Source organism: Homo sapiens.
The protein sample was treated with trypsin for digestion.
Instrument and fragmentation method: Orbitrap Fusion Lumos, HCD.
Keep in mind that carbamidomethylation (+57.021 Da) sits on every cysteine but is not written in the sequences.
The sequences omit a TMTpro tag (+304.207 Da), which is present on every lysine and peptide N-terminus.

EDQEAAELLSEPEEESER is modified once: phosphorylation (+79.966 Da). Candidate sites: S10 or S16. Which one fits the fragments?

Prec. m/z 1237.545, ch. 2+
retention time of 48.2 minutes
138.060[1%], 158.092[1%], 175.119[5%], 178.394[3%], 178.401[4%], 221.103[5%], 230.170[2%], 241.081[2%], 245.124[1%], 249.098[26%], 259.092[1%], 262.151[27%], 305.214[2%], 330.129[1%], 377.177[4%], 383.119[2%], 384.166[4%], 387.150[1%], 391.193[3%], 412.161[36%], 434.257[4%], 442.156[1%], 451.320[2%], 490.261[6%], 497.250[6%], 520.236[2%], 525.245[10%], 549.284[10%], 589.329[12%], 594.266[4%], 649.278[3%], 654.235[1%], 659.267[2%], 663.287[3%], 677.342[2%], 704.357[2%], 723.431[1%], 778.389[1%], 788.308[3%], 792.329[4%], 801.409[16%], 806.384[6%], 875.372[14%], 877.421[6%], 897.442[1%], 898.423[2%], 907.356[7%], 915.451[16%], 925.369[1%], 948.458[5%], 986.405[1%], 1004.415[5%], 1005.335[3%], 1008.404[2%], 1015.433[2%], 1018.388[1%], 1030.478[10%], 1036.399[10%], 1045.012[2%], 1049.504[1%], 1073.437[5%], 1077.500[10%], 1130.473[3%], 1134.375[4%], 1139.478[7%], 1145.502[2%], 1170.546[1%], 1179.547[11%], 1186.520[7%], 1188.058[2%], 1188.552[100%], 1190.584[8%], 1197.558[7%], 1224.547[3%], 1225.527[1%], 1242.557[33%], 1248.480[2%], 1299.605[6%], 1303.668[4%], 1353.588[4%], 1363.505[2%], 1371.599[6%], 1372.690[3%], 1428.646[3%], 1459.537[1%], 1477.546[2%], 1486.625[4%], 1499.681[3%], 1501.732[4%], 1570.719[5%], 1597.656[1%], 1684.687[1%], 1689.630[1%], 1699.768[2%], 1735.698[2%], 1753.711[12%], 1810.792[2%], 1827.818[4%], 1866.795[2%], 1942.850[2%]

The signal assigned to y3+ at 391.193, y7+ at 875.372 and y8+ at 1004.415 is compatible with S10 and not with S16. site: S10 | peptide: EDQEAAELLS[Phospho]EPEEESER.

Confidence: 95%
Fragment assignments:
y1-NH3+: 158.092
y1+: 175.119
whole tag: 305.214
y3+: 391.193
b1+: 434.257
y4+: 520.236
b2+: 549.284
y5+: 649.278
b3+: 677.342
a4+: 778.389
b4+: 806.384
y7+: 875.372
b5+: 877.421
b6+: 948.458
y8-H2O+: 986.405
y8+: 1004.415
a7+: 1049.504
y9-H3PO4+: 1073.437
b7+: 1077.500
y10-H3PO4+: 1186.520
parent-H3PO4++: 1188.552
b8+: 1190.584
y11-H3PO4+: 1299.605
b9+: 1303.668
b10-H3PO4+: 1372.690
y12-H3PO4+: 1428.646
y13-H3PO4+: 1499.681
b11-H3PO4+: 1501.732
y14-H3PO4+: 1570.719
y13+: 1597.656
y15-H3PO4+: 1699.768
y16-H3PO4+: 1827.818
y17-H3PO4+: 1942.850